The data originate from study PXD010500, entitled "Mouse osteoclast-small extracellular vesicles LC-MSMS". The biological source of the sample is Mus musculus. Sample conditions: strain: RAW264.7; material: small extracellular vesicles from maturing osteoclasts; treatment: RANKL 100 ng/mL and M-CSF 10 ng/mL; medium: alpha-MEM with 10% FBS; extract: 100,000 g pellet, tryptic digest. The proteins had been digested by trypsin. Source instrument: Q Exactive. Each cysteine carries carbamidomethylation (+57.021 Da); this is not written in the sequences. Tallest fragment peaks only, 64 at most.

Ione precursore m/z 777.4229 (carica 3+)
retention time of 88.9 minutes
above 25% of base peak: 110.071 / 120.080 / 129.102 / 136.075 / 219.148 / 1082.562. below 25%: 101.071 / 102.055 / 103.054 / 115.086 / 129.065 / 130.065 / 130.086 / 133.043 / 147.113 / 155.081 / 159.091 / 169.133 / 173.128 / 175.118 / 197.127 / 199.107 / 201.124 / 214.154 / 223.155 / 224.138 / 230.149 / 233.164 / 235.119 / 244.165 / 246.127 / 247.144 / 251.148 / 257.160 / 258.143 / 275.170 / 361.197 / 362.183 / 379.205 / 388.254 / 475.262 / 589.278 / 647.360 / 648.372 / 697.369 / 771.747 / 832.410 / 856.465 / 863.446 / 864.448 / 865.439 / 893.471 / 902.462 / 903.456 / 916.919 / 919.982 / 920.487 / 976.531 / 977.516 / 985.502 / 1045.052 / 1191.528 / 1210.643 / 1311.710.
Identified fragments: y7 (856.465); y8 +E (985.502); y9 +P (1082.562); y10 +K (1210.643); y11 +T (1311.710); y15 2+ (863.446); y16 2+ +L (919.982); y17 2+ +L (976.531); y18 2+ +H (1045.052); b3 +QLH (379.205); b8 (920.487); y11-H2O 2+ (647.360); y12-NH3 2+ (697.369); b2-H2O (224.138); b3-H2O (361.197); b3-NH3 (362.183); b4-NH3 (475.262); b7-NH3 (832.410); b8-H2O (902.462); b8-NH3 (903.456); a1 (101.071); a2 (214.154); parent-NH3 3+ (771.747); immonium E (102.055); immonium H (110.071); immonium C(cam) (133.043)
Interpretation: QLHLLEDAVTKPELRPCPTL
Certainty: confident
Modifications: only the fixed ones
Share of listed intensity explained: 35%
Bonds covered: 10 of 19
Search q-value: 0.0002
Species: Mus musculus
Precursor neutral mass: 2329.247 Da